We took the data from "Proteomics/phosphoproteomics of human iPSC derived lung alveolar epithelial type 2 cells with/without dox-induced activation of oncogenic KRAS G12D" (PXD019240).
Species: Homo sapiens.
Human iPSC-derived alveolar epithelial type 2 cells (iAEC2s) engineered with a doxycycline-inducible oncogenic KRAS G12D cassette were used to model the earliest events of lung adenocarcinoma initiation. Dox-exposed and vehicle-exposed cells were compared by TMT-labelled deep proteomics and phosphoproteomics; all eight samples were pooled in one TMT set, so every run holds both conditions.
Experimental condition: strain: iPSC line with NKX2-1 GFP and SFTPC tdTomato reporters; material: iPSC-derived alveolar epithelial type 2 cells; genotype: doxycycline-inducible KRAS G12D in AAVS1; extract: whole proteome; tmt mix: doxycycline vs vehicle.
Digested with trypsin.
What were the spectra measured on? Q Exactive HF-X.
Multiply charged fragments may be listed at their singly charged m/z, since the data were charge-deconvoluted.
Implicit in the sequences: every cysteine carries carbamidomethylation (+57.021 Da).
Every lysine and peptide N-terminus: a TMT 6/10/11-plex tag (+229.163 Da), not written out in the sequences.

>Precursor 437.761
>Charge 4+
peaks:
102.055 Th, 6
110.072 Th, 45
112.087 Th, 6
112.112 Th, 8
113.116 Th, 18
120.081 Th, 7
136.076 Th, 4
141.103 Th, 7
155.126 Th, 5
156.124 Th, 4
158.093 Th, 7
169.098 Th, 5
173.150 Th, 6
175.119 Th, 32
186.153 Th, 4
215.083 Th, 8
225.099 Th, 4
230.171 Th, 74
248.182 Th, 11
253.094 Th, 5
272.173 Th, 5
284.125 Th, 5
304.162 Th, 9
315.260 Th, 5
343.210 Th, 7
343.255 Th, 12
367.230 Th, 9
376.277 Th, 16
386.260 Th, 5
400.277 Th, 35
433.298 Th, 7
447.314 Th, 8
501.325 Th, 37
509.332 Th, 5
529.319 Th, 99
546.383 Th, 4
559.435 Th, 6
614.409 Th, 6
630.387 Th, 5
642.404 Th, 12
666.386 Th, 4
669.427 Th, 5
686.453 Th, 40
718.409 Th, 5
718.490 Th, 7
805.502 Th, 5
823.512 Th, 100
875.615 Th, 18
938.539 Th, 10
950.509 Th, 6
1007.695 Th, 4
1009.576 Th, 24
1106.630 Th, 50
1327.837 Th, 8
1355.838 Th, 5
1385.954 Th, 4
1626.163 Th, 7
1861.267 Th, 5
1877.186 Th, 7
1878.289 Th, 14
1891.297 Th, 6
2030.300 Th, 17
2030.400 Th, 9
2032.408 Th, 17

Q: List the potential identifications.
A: LGELPADHPKGR - 99%

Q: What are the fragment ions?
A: 175.119: y1, 686.453: y4, 823.512: y5, 938.539: y6, 1009.576: y7, 1106.630: y8, 343.255: b1, 400.277: b2, 529.319: b3, 642.404: b4, 158.093: y1-NH3, 669.427: y4-NH3, 315.260: a1, 501.325: a3, 614.409: a4, 141.103: int(PA-CO), 169.098: int(PA), 225.099: int(DH-CO), 253.094: int(DH), 284.125: int(PAD), 102.055: imm E, 110.072: imm H, 112.087: imm R-NH3, 230.171: whole tag

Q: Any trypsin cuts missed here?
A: 1, on the C-terminal side of K10.

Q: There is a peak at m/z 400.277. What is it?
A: The peak at m/z 400.277 is assigned to b2, which represents the first 2 residues (LG), charge 1+.

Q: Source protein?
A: Serine/threonine-protein kinase N1 (PKN1, Q16512), residues 275 to 286.